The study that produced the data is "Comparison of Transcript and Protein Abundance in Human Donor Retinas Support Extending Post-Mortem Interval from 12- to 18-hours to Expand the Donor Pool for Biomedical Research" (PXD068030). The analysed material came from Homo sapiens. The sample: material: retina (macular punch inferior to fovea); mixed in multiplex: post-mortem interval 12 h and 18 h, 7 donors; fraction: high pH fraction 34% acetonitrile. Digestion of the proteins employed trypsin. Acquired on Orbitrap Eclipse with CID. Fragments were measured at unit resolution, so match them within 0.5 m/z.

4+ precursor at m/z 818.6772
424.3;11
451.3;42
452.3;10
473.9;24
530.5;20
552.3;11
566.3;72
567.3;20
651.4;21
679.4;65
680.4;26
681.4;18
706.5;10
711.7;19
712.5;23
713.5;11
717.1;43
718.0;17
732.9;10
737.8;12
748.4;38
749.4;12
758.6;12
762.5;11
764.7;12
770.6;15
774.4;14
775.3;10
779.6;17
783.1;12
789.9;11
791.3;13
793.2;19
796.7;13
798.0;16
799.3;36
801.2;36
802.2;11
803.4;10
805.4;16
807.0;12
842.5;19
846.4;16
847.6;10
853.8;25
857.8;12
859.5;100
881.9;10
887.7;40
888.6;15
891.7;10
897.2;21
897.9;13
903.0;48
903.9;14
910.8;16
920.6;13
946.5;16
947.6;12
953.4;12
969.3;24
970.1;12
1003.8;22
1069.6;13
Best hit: [TMTpro]-SELNVVLQNMNQVYSMSSTYIDK[TMTpro] - probable, 90%
Precursor error: +1.1 ppm | Matched intensity: 35% | Protein's organism: Homo sapiens | Order not fixed by the main ion series: S1-N4, L7-M10, N11-Q12, Y14-T19
Peak labels:
m/z 451.3: y1
m/z 452.3: y1+i
m/z 566.3: y2
m/z 567.3: y2+i
m/z 679.4: y3
m/z 680.4: y3+i
m/z 717.1: b10²⁺
m/z 748.4: b4
m/z 749.4: b4+i
m/z 799.3: y11²⁺
m/z 842.5: y4
m/z 887.7: b13²⁺
m/z 920.6: y13²⁺
m/z 946.5: b6
m/z 947.6: b6+i